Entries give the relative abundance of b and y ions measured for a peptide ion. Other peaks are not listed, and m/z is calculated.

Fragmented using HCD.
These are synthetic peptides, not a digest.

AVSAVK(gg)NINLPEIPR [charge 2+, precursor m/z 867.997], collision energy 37
- m/z 171.113 I 23 <b2>
- m/z 175.119 I 14 <y1>
- m/z 258.145 I 28 <b3>
- m/z 272.172 I 45 <y2>
- m/z 329.182 I 23 <b4>
- m/z 385.256 I 24 <y3>
- m/z 428.250 I 5 <b5>
- m/z 514.298 I 4 <y4>
- m/z 611.351 I 100 <y5>
- m/z 670.388 I 5 <b6>
- m/z 724.435 I 26 <y6>
- m/z 838.478 I 57 <y7>
- m/z 951.562 I 40 <y8>
- m/z 1065.605 I 76 <y9>
- m/z 1307.743 I 40 <y10>
- m/z 1406.811 I 12 <y11>
- m/z 1477.849 I 3 <y12>
- m/z 1564.881 I 6 <y13>

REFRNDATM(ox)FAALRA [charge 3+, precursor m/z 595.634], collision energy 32
- m/z 246.156 I 2 <y2>
- m/z 286.151 I 4 <b2>
- m/z 295.164 I 7 <b4++>
- m/z 352.185 I 5 <b5++>
- m/z 359.240 I 2 <y3>
- m/z 409.699 I 100 <b6++>
- m/z 430.277 I 8 <y4>
- m/z 433.219 I 2 <b3>
- m/z 445.217 I 5 <b7++>
- m/z 495.741 I 4 <b8++>
- m/z 501.314 I 16 <y5>
- m/z 642.793 I 4 <b10++>
- m/z 648.383 I 17 <y6>
- m/z 678.312 I 7 <b11++>
- m/z 713.830 I 9 <b12++>
- m/z 750.375 I 2 <y13++>
- m/z 770.372 I 4 <b13++>
- m/z 795.418 I 3 <y7>
- m/z 814.896 I 2 <y14++>
- m/z 896.466 I 3 <y8>
- m/z 967.503 I 8 <y9>

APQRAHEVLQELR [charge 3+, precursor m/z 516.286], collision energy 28
- m/z 175.119 I 11 <y1>
- m/z 288.203 I 37 <y2>
- m/z 331.180 I 37 <b6++>
- m/z 395.701 I 100 <b7++>
- m/z 417.246 I 11 <y3>
- m/z 445.236 I 68 <b8++>
- m/z 501.778 I 37 <b9++>
- m/z 512.283 I 11 <y8++>
- m/z 545.304 I 53 <y4>
- m/z 565.807 I 11 <b10++>
- m/z 625.852 I 5 <y10++>
- m/z 630.328 I 26 <b11++>
- m/z 658.388 I 79 <y5>
- m/z 661.353 I 21 <b6>
- m/z 689.881 I 42 <y11++>
- m/z 738.408 I 32 <y12++>
- m/z 757.457 I 53 <y6>
- m/z 790.395 I 11 <b7>
- m/z 886.499 I 26 <y7>
- m/z 889.464 I 5 <b8>

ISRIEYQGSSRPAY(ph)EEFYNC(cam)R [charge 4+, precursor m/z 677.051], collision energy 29
- m/z 175.119 I 4 <y1>
- m/z 201.123 I 2 <b2>
- m/z 225.100 I 2 <y3++>
- m/z 300.179 I 5 <b5++>
- m/z 306.632 I 7 <y4++>
- m/z 335.150 I 13 <y2>
- m/z 357.224 I 5 <b3>
- m/z 380.166 I 13 <y5++>
- m/z 381.711 I 5 <b6++>
- m/z 445.740 I 10 <b7++>
- m/z 449.193 I 58 <y3>
- m/z 470.309 I 4 <b4>
- m/z 474.251 I 2 <b8++>
- m/z 517.767 I 1 <b9++>
- m/z 563.598 I 3 <b14+++>
- m/z 599.351 I 46 <b5>
- m/z 606.612 I 1 <b15+++>
- m/z 612.256 I 88 <y4>
- m/z 639.333 I 12 <b11++>
- m/z 714.768 I 2 <y10++>
- m/z 723.378 I 10 <b13++>
- m/z 759.324 I 41 <y5>
- m/z 762.414 I 36 <b6>
- m/z 792.819 I 1 <y11++>
- m/z 836.335 I 19 <y12++>
- m/z 844.361 I 2 <b20+++>
- m/z 844.893 I 15 <b14++>
- m/z 864.704 I 25 <y20+++>
- m/z 879.851 I 18 <y13++>
- m/z 888.367 I 9 <y6>
- m/z 890.473 I 4 <b7>
- m/z 908.361 I 100 <y14++>
- m/z 947.495 I 3 <b8>
- m/z 972.391 I 2 <y15++>
- m/z 973.936 I 82 <b16++>
- m/z 1017.409 I 2 <y7>
- m/z 1047.470 I 14 <b17++>
- m/z 1053.922 I 2 <y16++>
- m/z 1277.660 I 2 <b11>
- m/z 1428.529 I 4 <y10>

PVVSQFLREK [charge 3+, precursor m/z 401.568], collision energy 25
- m/z 147.113 I 4 <y1>
- m/z 197.128 I 23 <b2>
- m/z 273.174 I 1 <y4++>
- m/z 276.155 I 1 <y2>
- m/z 296.197 I 5 <b3>
- m/z 346.708 I 3 <y5++>
- m/z 383.229 I 3 <b4>
- m/z 410.737 I 7 <y6++>
- m/z 432.257 I 9 <y3>
- m/z 454.253 I 36 <y7++>
- m/z 464.274 I 2 <b8++>
- m/z 503.788 I 100 <y8++>
- m/z 511.287 I 6 <b5>
- m/z 528.795 I 3 <b9++>
- m/z 545.341 I 18 <y4>
- m/z 553.322 I 51 <y9++>
- m/z 658.356 I 2 <b6>
- m/z 692.409 I 18 <y5>
- m/z 820.468 I 6 <y6>
- m/z 907.500 I 16 <y7>

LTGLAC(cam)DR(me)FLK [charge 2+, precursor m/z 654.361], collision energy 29
- m/z 147.113 I 30 <y1>
- m/z 215.139 I 30 <b2>
- m/z 260.197 I 5 <y2>
- m/z 272.160 I 30 <b3>
- m/z 385.245 I 7 <b4>
- m/z 426.723 I 4 <y6++>
- m/z 462.242 I 8 <y7++>
- m/z 518.784 I 26 <y8++>
- m/z 547.295 I 89 <y9++>
- m/z 577.382 I 29 <y4>
- m/z 597.819 I 84 <y10++>
- m/z 692.409 I 14 <y5>
- m/z 731.339 I 6 <b7>
- m/z 852.440 I 47 <y6>
- m/z 923.477 I 100 <y7>
- m/z 1036.561 I 14 <y8>
- m/z 1048.524 I 8 <b9>
- m/z 1093.582 I 84 <y9>
- m/z 1161.609 I 27 <b10>
- m/z 1194.630 I 16 <y10>

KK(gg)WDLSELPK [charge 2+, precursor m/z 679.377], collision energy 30
- m/z 147.113 I 7 <y1>
- m/z 244.166 I 100 <y2>
- m/z 357.250 I 12 <y3>
- m/z 371.240 I 20 <b2>
- m/z 486.292 I 2 <y4>
- m/z 501.256 I 3 <b7++>
- m/z 557.319 I 4 <b3>
- m/z 557.798 I 2 <b8++>
- m/z 573.324 I 4 <y5>
- m/z 606.325 I 2 <b9++>
- m/z 615.330 I 16 <y9++>
- m/z 672.346 I 7 <b4>
- m/z 686.408 I 9 <y6>
- m/z 785.430 I 5 <b5>
- m/z 801.435 I 7 <y7>
- m/z 872.462 I 5 <b6>
- m/z 987.515 I 29 <y8>
- m/z 1001.505 I 24 <b7>
- m/z 1114.589 I 57 <b8>
- m/z 1229.652 I 13 <y9>

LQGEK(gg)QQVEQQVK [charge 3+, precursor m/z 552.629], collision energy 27
- m/z 147.113 I 13 <y1>
- m/z 242.150 I 50 <b2>
- m/z 246.181 I 8 <y2>
- m/z 299.171 I 4 <b3>
- m/z 316.174 I 1 <y5++>
- m/z 335.680 I 2 <b5++>
- m/z 365.708 I 3 <y6++>
- m/z 374.240 I 8 <y3>
- m/z 399.709 I 8 <b6++>
- m/z 428.214 I 7 <b4>
- m/z 429.738 I 3 <y7++>
- m/z 463.738 I 8 <b7++>
- m/z 502.298 I 16 <y4>
- m/z 513.272 I 5 <b8++>
- m/z 614.836 I 23 <y9++>
- m/z 631.341 I 81 <y5>
- m/z 670.352 I 10 <b5>
- m/z 679.357 I 9 <y10++>
- m/z 705.852 I 2 <b11++>
- m/z 707.868 I 100 <y11++>
- m/z 730.409 I 58 <y6>
- m/z 755.386 I 9 <b12++>
- m/z 798.410 I 7 <b6>
- m/z 858.468 I 30 <y7>
- m/z 926.469 I 7 <b7>
- m/z 986.527 I 12 <y8>

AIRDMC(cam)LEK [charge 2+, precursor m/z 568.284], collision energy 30
- m/z 147.113 I 76 <y1>
- m/z 185.128 I 4 <b2>
- m/z 276.155 I 26 <y2>
- m/z 341.230 I 7 <b3>
- m/z 374.167 I 16 <b6++>
- m/z 389.239 I 8 <y3>
- m/z 430.710 I 3 <b7++>
- m/z 456.257 I 16 <b4>
- m/z 476.223 I 3 <y7++>
- m/z 549.270 I 3 <y4>
- m/z 587.297 I 17 <b5>
- m/z 680.311 I 12 <y5>
- m/z 747.328 I 64 <b6>
- m/z 795.338 I 5 <y6>
- m/z 860.412 I 76 <b7>
- m/z 951.439 I 4 <y7>
- m/z 989.454 I 100 <b8>

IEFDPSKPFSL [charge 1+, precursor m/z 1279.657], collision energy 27
- m/z 243.134 I 8 <b2>
- m/z 463.255 I 18 <y4>
- m/z 505.229 I 11 <b4>
- m/z 591.350 I 14 <y5>
- m/z 602.282 I 7 <b5>
- m/z 678.382 I 3 <y6>
- m/z 689.314 I 15 <b6>
- m/z 775.435 I 100 <y7>
- m/z 817.409 I 55 <b7>
- m/z 890.462 I 5 <y8>
- m/z 914.462 I 4 <b8>
- m/z 1037.530 I 9 <y9>
- m/z 1061.530 I 8 <b9>
- m/z 1148.562 I 8 <b10>
- m/z 1166.573 I 6 <y10>

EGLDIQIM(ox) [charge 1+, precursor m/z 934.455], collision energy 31
- m/z 166.053 I 100 <y1>
- m/z 187.071 I 10 <b2>
- m/z 279.137 I 54 <y2>
- m/z 300.155 I 16 <b3>
- m/z 407.196 I 32 <y3>
- m/z 415.182 I 71 <b4>
- m/z 528.266 I 36 <b5>
- m/z 656.325 I 54 <b6>
- m/z 769.409 I 21 <b7>

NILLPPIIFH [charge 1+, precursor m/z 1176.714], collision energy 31
- m/z 156.077 I 6 <y1>
- m/z 228.134 I 17 <b2>
- m/z 303.145 I 8 <y2>
- m/z 341.218 I 27 <b3>
- m/z 416.229 I 6 <y3>
- m/z 454.302 I 4 <b4>
- m/z 551.355 I 2 <b5>
- m/z 626.366 I 6 <y5>
- m/z 648.408 I 2 <b6>
- m/z 723.419 I 100 <y6>
- m/z 761.492 I 2 <b7>
- m/z 836.503 I 3 <y7>

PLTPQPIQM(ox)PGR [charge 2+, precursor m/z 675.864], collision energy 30
- m/z 175.119 I 2 <y1>
- m/z 211.144 I 63 <b2>
- m/z 312.192 I 68 <b3>
- m/z 329.193 I 11 <y3>
- m/z 407.716 I 13 <y7++>
- m/z 471.745 I 3 <y8++>
- m/z 476.229 I 6 <y4>
- m/z 520.271 I 64 <y9++>
- m/z 537.303 I 8 <b5>
- m/z 570.795 I 40 <y10++>
- m/z 604.287 I 6 <y5>
- m/z 717.371 I 3 <y6>
- m/z 814.424 I 98 <y7>
- m/z 942.483 I 8 <y8>
- m/z 1022.534 I 3 <b9>
- m/z 1039.535 I 100 <y9>
- m/z 1140.583 I 18 <y10>
- m/z 1253.667 I 3 <y11>

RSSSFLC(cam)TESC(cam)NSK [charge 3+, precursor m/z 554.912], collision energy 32
- m/z 147.113 I 15 <y1>
- m/z 234.145 I 5 <y2>
- m/z 283.140 I 1 <b5++>
- m/z 339.682 I 3 <b6++>
- m/z 348.188 I 6 <y3>
- m/z 413.174 I 2 <y7++>
- m/z 418.204 I 19 <b4>
- m/z 493.189 I 3 <y8++>
- m/z 508.218 I 7 <y4>
- m/z 565.273 I 100 <b5>
- m/z 595.250 I 34 <y5>
- m/z 678.357 I 49 <b6>
- m/z 724.293 I 20 <y6>
- m/z 825.341 I 34 <y7>
- m/z 838.388 I 8 <b7>
- m/z 939.435 I 3 <b8>
- m/z 985.371 I 17 <y8>